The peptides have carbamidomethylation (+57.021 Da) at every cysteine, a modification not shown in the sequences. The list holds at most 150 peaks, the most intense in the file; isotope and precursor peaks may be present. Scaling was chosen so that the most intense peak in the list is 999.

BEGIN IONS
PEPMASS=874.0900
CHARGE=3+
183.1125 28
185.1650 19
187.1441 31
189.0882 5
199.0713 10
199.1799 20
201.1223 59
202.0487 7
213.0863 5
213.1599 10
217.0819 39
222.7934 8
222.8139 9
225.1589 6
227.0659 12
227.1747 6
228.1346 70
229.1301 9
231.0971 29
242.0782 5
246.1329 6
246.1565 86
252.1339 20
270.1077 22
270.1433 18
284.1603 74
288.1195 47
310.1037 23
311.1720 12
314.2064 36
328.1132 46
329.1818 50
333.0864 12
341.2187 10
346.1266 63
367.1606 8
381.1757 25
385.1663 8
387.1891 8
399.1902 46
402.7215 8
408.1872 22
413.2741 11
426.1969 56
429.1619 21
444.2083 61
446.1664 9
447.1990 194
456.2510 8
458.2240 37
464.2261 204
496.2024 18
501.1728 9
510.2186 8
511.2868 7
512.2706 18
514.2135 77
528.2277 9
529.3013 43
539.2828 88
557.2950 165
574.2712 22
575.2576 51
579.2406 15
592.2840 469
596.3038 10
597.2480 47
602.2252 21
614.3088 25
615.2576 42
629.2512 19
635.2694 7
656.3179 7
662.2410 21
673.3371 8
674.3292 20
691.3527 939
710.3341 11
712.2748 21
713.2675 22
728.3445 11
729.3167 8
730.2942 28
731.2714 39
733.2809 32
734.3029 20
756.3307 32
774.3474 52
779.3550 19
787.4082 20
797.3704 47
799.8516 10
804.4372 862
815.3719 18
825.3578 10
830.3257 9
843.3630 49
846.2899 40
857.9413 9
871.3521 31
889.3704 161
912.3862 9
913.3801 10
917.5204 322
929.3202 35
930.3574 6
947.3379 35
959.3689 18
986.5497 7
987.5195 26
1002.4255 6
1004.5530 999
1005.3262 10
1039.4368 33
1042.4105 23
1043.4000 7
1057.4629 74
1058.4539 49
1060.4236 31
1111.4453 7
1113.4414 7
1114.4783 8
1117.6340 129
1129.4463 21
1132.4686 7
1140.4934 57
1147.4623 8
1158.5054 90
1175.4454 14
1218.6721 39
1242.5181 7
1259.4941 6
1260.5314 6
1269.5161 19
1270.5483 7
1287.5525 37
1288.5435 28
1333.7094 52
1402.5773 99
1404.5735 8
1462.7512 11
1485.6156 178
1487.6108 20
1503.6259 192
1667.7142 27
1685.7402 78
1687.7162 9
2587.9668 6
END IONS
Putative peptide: GVATDLGCDPATEDTISLIVQW(diox)AR
Match confidence: probable
Modified residues: dioxidation on W22; Molecular formula: C111H178N30O41S; Monoisotopic mass: 2619.2486 Da; Precursor mass error: -0.2 ppm; Cleavages seen: 19 of 23; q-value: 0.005; Organism: Verticillium dahliae; Observed mass: 2619.248 Da; Stretches of unproven order: G1-A3, P10-A11, A23-R24
Peak annotations: [(183.1125, "internal IS-H2O"), (185.1650, "internal IV-CO"), (189.0882, "internal TD-CO"), (199.0713, "internal TD-H2O"), (199.1799, "internal LI-CO"), (201.1223, "internal IS"), (213.0863, "internal DP"), (213.1599, "internal IV"), (217.0819, "internal TD"), (227.1747, "internal LI"), (228.1346, "b3"), (229.1301, "y2-NH3"), (231.0971, "internal TE"), (246.1565, "y2"), (252.1339, "internal PAT-H2O"), (270.1077, "internal ATD-H2O"), (270.1433, "internal PAT"), (288.1195, "internal ATD"), (311.1720, "b4-H2O"), (314.2064, "internal ISL"), (328.1132, "internal TED-H2O"), (329.1818, "b4"), (333.0864, "internal GCD"), (341.2187, "internal IVQ"), (346.1266, "internal TED"), (387.1891, "internal VATD"), (399.1902, "internal PATE"), (402.7215, "y6^2"), (413.2741, "internal SLIV"), (426.1969, "b5-H2O"), (444.2083, "b5"), (447.1990, "y3-NH3"), (464.2261, "y3"), (514.2135, "internal PATED"), (529.3013, "a6"), (539.2828, "b6-H2O"), (557.2950, "b6"), (574.2712, "y4-H2O"), (575.2576, "y4-NH3"), (592.2840, "y4"), (596.3038, "b7-H2O"), (614.3088, "b7"), (615.2576, "internal PATEDT"), (674.3292, "y5-NH3"), (691.3527, "y5"), (756.3307, "b8-H2O"), (774.3474, "b8"), (787.4082, "y6-NH3"), (804.4372, "y6"), (857.9413, "y15-NH3^2"), (889.3704, "b9"), (917.5204, "y7"), (986.5497, "y8-H2O"), (987.5195, "y8-NH3"), (1004.5530, "y8"), (1057.4629, "b11"), (1117.6340, "y9"), (1140.4934, "b12-H2O"), (1158.5054, "b12"), (1287.5525, "b13"), (1333.7094, "y11"), (1402.5773, "b14"), (1462.7512, "y12"), (1485.6156, "b15-H2O"), (1503.6259, "b15"), (1685.7402, "b17-H2O")]

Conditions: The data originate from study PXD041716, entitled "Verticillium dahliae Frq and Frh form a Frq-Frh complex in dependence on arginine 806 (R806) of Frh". Source species: Verticillium dahliae JR2. Experimental condition: strain: JR2; material: mycelium; medium: simulated xylem medium; time: 2 days; extract: GFP pull-down eluate. Digestion protease: trypsin. Mass spectrometer used: Q Exactive HF. These are deconvoluted peaks, so an ion of higher charge, the precursor included, can appear at its 1+ m/z.